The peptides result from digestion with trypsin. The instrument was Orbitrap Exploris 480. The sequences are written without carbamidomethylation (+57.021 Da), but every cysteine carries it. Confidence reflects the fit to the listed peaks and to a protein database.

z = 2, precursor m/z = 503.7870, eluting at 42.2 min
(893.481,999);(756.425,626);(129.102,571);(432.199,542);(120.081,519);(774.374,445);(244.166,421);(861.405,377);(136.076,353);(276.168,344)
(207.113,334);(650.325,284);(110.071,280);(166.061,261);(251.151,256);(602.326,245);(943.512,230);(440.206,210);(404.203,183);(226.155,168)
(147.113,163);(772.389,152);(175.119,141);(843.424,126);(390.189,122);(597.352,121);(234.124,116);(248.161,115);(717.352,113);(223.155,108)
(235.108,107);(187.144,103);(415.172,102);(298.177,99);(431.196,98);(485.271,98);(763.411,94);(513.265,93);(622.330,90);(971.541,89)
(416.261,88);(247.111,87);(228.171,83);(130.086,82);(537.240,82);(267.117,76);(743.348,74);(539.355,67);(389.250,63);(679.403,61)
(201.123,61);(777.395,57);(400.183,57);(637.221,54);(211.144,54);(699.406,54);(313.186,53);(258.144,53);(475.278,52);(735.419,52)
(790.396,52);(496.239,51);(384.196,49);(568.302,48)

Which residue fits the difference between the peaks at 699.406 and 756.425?
The step is 57.019; glycine (G) has residue mass 57.021 and matches it.

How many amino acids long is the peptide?
9 residues.

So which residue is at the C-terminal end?
Lysine [K].

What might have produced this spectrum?
IHGVENLPK (99%)

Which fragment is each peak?
893.481 y8; 756.425 y7; 129.102 y1-H2O; 244.166 y2; 650.325 b6; 110.071 H immonium; 251.151 b2; 226.155 y2-H2O; 147.113 y1; 223.155 a2; 763.411 b7; 622.330 a6; 130.086 y1-NH3; 400.183 GVEN internal; 699.406 y6; 735.419 a7

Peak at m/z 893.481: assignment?
Peak at m/z 893.481, assigned y8: the last 8 residues (HGVENLPK), charge 1+.

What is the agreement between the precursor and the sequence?
Theoretical m/z 503.7876; mass error -1.3 ppm.

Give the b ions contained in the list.
b2, b6 and b7.